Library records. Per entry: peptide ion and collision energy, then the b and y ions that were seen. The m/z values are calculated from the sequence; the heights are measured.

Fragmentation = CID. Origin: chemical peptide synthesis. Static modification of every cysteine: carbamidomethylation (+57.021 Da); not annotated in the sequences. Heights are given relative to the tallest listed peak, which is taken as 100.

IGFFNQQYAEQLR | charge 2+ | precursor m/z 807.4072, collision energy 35
    1439.6954 (16) b12
    1326.6113 (9) b11
    1296.6332 (18) y10
    1198.5527 (14) b10
    1149.5647 (75) y9
    1069.5101 (14) b9
    1035.5217 (50) y8
    998.4730 (14) b8
    907.4632 (87) y7
    835.4097 (11) b7
    779.4046 (100) y6
    750.8651 (16) y12^2
    722.3544 (39) y11^2
    707.3511 (11) b6
    648.8202 (21) y10^2
    616.3413 (93) y5
    579.2925 (12) b5
    575.2860 (5) y9^2
    545.3042 (57) y4
    518.2645 (4) y8^2
    465.2496 (5) b4
    416.2616 (36) y3
    390.2060 (1) y6^2
    318.1812 (9) b3
    288.2030 (11) y2

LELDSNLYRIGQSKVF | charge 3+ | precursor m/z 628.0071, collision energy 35
    884.9650 (9) y15^2
    858.9676 (13) b15^2
    820.4437 (100) y14^2
    809.4334 (4) b14^2
    778.4457 (1) y7
    763.9017 (19) y13^2
    706.3882 (10) y12^2
    665.3617 (2) y6
    662.8723 (1) y11^2
    609.3299 (4) b10^2
    608.3402 (2) y5
    605.8508 (1) y10^2
    552.7878 (3) b9^2
    549.3087 (5) y9^2
    471.2449 (1) b4
    467.7771 (2) y8^2
    356.2180 (1) b3
    243.1339 (7) b2

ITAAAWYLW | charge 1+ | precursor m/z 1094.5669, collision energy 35
    890.4771 (100) b8
    880.4352 (6) y7
    809.3981 (3) y6
    777.3930 (68) b7
    738.3610 (2) y5
    667.3239 (12) y4
    614.3297 (18) b6
    428.2504 (2) b5
    318.1812 (1) y2

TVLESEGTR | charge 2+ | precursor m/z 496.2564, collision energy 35
    817.3938 (2) b8
    791.3893 (100) y7
    716.3461 (2) b7
    678.3053 (23) y6
    659.3246 (4) b6
    549.2627 (18) y5
    530.2820 (2) b5
    462.2307 (4) y4
    443.2500 (13) b4
    396.1983 (24) y7^2
    333.1881 (9) y3
    314.2074 (9) b3
    276.1666 (2) y2
    201.1234 (31) b2

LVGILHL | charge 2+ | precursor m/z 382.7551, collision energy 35
    651.4188 (4) y6
    552.3504 (100) y5
    495.3289 (1) y4
    326.2130 (1) y6^2
    317.2078 (1) b6^2
    270.1812 (2) b3
    269.1608 (2) y2
    213.1598 (35) b2